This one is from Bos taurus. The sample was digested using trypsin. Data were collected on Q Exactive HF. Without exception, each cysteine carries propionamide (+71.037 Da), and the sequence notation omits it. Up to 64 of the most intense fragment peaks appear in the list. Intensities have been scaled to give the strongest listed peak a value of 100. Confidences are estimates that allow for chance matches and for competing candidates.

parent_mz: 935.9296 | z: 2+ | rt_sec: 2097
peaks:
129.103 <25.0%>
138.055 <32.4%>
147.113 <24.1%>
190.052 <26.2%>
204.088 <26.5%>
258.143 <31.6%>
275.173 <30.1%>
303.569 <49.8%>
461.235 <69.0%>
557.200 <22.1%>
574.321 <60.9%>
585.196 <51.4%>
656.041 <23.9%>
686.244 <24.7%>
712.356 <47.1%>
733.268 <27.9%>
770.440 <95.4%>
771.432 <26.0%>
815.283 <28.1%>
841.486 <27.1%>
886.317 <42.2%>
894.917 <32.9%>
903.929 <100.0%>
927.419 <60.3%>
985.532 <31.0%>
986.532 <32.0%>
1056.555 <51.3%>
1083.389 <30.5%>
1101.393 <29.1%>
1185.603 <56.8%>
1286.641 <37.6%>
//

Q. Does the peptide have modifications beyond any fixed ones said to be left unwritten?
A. Yes, this peptide carries acetylation on the N-terminus and oxidation on M1.

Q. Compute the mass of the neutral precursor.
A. (m/z − 1.00728) × 2 = 1869.845 Da.

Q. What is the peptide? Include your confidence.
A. (+42.01)-M(+15.99)EEHTEAGSAPVLGEQK (confidence 99%)

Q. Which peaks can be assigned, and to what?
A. 903.929 (parent-CH4SO 2+), 770.440 (y7), 461.235 (y4), 574.321 (y5), 927.419 (parent-NH3 2+), 1185.603 (y12), 585.196 (b4), 1056.555 (y11), 712.356 (y14 2+), 886.317 (b7), 1286.641 (y13), 986.532 (y10 M+1), 258.143 (y2-NH3), 985.532 (y10), 1083.389 (b10-H2O), 275.173 (y2), 1101.393 (b10), 815.283 (b6), 841.486 (y8), 190.052 (b1), 129.103 (y1-H2O), 686.244 (b5), 147.113 (y1), 557.200 (a4)